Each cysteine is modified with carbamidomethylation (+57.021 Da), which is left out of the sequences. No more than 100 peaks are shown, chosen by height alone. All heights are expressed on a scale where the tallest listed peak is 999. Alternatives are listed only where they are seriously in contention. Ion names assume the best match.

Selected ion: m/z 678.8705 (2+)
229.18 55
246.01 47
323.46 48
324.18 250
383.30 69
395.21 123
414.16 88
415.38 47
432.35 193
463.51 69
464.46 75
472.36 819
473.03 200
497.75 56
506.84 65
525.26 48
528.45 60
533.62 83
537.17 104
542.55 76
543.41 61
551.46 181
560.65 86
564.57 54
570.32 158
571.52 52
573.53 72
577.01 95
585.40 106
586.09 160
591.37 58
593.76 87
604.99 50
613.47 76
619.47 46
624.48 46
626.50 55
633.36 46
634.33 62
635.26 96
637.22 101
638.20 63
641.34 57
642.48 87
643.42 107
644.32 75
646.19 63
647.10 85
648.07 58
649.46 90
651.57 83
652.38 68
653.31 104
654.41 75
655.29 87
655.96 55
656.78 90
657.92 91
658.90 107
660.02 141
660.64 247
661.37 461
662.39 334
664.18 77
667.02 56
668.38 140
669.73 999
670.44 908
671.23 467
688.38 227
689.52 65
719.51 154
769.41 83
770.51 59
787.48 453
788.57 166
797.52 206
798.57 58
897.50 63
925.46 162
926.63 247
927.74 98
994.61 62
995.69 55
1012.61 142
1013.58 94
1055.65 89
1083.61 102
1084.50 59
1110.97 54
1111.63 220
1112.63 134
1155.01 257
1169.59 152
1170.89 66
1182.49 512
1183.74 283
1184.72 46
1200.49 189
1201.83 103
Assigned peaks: y2 +AR at 246.01, y4 +SV at 432.35, y6 +QQ at 688.38, y7 +V at 787.48, y8++ +R at 472.36, y11++ +VNE at 643.42, b4 at 414.16, b5 +R at 570.32, b7 +VQ at 797.52, b8 +Q at 925.46, b9 +S at 1012.61, b10 +V at 1111.63, b11 +A at 1182.49, y2-NH3 at 229.18, y8-NH3 at 926.63, y9-NH3 at 1055.65, y10-NH3 at 1169.59, b9-H2O at 994.61, a8 at 897.50, y7-H2O or a7 at 769.41, precursor-H2O++ at 669.73, y6 13C at 689.52, y7 13C at 788.57, b7 13C at 798.57, y8-NH3 13C at 927.74, b9 13C at 1013.58, b10 13C at 1112.63
Likeliest peptide: AVNERVQQSVAR
Assignment confidence: 99%
Monoisotopic mass: 1355.7270 Da; Precursor error: -0.4 ppm; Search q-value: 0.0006; Protein: Pyridoxal phosphate homeostasis protein (Plpbp, Q9Z2Y8); Neutral mass: 1355.726 Da; Order not fixed by the main ion series: V2-E4

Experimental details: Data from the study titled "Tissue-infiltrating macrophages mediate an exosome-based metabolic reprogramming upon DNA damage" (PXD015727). Sample source (organism): Mus musculus. Experimental condition: run type: fraction series; material: bone marrow-derived macrophage conditioned medium; medium: serum-free medium; time: 24 hours culture; extract: SDS-PAGE gel slices, in-gel trypsin digest. The proteins had been digested by trypsin. Instrument: LTQ Orbitrap. Fragment m/z values are accurate only to about 0.5.